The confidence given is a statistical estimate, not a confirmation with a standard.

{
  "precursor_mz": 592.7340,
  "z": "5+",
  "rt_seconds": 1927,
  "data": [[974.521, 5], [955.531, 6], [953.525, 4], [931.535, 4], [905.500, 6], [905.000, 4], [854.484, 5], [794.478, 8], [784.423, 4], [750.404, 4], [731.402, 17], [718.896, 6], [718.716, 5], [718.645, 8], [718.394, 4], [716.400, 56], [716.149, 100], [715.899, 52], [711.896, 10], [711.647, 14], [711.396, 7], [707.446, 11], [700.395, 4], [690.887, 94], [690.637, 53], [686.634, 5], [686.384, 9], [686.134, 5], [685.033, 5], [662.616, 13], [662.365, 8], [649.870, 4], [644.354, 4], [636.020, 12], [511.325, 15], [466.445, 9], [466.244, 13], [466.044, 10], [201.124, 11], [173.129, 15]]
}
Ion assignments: a2 at 173.129 | b2 at 201.124 | y5 at 511.325 | y19+++ at 636.020 | y7 at 707.446 | y15++ at 731.402 | y8 at 794.478 | y18++ at 905.000 | y18++ 13C at 905.500 | y9 at 931.535 | y19++ at 953.525
Top candidate: VTLTRGGLQQPPHLPAGPHAHSPVPPGIK [0.90]
Modifications: none
Elemental formula: C134H215N41O35
Precursor error: +1.1 ppm
Explained intensity: 17%
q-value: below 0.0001
Protein match: RNA-binding protein 33 (RBM33, Q96EV2)
Protein's organism: Homo sapiens
Measured neutral mass: 2958.634 Da

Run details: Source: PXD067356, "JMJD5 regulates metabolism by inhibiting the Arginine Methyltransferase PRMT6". The study covers Homo sapiens and Mus musculus. Experimental condition: genotype: JMJD5 wild type. Protease used: trypsin. Instrument used: Orbitrap Fusion Lumos. Fragmentation used: HCD.